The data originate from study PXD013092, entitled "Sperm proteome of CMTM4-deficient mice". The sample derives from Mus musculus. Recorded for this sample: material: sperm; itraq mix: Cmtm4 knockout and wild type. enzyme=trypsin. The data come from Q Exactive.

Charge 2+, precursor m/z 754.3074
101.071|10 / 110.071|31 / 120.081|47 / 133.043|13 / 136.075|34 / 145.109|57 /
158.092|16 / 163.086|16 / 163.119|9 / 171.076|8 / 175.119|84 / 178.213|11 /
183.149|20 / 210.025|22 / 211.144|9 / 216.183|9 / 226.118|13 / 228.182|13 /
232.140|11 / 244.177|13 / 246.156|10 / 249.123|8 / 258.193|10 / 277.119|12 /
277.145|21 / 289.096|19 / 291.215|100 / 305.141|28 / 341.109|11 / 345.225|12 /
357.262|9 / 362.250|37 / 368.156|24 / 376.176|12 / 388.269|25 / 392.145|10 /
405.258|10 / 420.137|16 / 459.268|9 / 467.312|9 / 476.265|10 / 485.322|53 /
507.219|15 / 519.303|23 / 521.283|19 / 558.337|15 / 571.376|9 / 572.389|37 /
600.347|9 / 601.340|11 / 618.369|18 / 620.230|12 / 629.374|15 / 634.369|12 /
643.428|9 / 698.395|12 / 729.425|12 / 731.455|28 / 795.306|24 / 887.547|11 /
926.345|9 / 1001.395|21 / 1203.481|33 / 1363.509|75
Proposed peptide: [iTRAQ4plex]-C[Carbamidomethyl]AMC[Carbamidomethyl]QMMFER, firm, 99%
Elemental formula: C57[13C]3H98N17[15N]O17S5
Mass error: -2.0 ppm
Share of listed intensity explained: 31%
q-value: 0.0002
Species: Mus musculus
Precursor neutral mass: 1506.600 Da
Residues whose order the peaks leave open: C4-Q5, M7-E9
Interpreted peaks:
y1 +R	175.119
y7	1001.395
y9 +AM	1203.481
b1 +[iTRAQ4plex]-C[Carbamidomethyl]	305.141
b2 +A	376.176
b3 +M	507.219
b5 +C[Carbamidomethyl]Q	795.306
b6 +M	926.345
y1-NH3	158.092
a1	277.145
int. MC[Carbamidomethyl]Q	420.137
imm. Q	101.071
imm. F	120.081
imm. C(cam)	133.043
cleaved tag	145.109